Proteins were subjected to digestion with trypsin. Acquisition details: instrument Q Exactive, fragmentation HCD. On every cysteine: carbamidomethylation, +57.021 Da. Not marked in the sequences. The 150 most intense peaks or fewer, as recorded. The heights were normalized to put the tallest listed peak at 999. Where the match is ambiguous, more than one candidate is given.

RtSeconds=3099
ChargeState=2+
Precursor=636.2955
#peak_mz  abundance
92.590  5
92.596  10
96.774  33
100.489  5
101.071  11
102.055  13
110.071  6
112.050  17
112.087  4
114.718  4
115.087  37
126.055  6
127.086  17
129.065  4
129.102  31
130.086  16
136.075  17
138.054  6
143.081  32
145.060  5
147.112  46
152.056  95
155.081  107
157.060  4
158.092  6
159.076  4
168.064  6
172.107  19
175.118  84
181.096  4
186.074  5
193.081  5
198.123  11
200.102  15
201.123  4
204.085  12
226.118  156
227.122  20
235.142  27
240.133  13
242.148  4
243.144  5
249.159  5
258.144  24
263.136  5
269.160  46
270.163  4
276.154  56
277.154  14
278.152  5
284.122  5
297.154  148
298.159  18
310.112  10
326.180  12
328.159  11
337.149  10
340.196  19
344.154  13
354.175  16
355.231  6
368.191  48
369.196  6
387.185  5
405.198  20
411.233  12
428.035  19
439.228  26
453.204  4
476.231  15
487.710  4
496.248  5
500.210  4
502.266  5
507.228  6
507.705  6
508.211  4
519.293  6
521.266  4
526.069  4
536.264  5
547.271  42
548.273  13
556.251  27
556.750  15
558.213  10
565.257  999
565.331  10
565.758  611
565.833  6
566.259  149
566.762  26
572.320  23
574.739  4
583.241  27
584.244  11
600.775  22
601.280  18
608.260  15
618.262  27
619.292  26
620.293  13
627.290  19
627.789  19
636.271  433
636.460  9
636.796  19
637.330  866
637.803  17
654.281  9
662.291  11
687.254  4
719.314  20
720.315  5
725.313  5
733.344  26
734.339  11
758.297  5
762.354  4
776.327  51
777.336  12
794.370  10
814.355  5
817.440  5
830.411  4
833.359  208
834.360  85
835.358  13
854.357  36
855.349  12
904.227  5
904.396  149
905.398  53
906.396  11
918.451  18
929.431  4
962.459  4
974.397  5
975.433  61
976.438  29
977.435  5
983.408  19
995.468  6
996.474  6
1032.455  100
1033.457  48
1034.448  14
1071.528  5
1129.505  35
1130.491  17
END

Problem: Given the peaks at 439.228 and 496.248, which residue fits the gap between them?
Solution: Delta = 57.020; match: glycine (G) (residue mass 57.021).

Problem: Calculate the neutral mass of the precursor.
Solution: It is 1270.576 Da, since (m/z − 1.00728) × 2 gives that value.

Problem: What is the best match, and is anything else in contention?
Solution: AAPGAAGGGDAAEEK (secure, 99%)

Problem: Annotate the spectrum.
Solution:
101.07	internal-GA-CO
102.06	immonium E
115.09	a(2)
127.09	internal-PG-CO
129.07	internal-GA
129.10	y(1)-H2O
130.09	y(1)-NH3
143.08	b(2)
147.11	y(1)
155.08	internal-PG
200.10	internal-GAA
226.12	internal-APG
227.12	internal-APG iso1
240.13	b(3)
258.14	y(2)-H2O
269.16	a(4)
270.16	a(4) iso1
276.15	y(2)
277.15	y(2) iso1
297.15	b(4)
298.16	b(4) iso1
340.20	a(5)
354.18	internal-PGAAG
368.19	b(5)
369.20	b(5) iso1
387.19	y(3)-H2O
405.20	y(3)
411.23	a(6)
439.23	b(6)
476.23	y(4)
496.25	b(7)
547.27	y(5)
548.27	y(5) iso1
556.25	y(13)-H2O++
556.75	y(13)-H2O++ iso1
565.26	y(13)++
565.76	y(13)++ iso1
566.26	y(13)++ iso2
566.76	y(13)++ iso3
600.78	y(14)++
601.28	y(14)++ iso1
627.29	precursor-H2O++
627.79	precursor-H2O++ iso1
662.29	y(6)
719.31	y(7)
720.32	y(7) iso1
725.31	b(10)
833.36	y(9)
834.36	y(9) iso1
835.36	y(9) iso2
904.40	y(10)
905.40	y(10) iso1
906.40	y(10) iso2
975.43	y(11)
976.44	y(11) iso1
977.44	y(11) iso2
1032.46	y(12)
1033.46	y(12) iso1
1129.51	y(13)

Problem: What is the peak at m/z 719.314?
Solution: m/z 719.314 corresponds to y(7), i.e. the last 7 residues (GDAAEEK), charge 1+.

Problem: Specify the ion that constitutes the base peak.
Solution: m/z 565.257 is due to y(13)++, that is, the last 13 residues (PGAAGGGDAAEEK), charge 2+.